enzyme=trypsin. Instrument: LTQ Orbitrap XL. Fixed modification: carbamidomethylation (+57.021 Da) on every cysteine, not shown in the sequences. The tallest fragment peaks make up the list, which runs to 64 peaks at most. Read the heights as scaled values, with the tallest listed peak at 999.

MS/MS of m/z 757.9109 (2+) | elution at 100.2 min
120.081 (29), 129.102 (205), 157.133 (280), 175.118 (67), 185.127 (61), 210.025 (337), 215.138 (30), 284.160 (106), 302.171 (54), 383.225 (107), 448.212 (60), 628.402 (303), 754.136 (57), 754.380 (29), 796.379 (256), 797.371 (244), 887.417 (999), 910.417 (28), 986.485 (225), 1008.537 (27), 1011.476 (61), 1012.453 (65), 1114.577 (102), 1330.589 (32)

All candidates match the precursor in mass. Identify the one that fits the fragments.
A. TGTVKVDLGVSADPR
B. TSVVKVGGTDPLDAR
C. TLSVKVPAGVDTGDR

Select C (TLSVKVPAGVDTGDR).

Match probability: 99%
Labelled peaks: 175.118 = y1 | 215.138 = b2 | 284.160 = b3-H2O | 302.171 = b3 | 383.225 = b4-H2O | 448.212 = y4 | 628.402 = b6 | 887.417 = y9 | 986.485 = y10 | 1114.577 = y11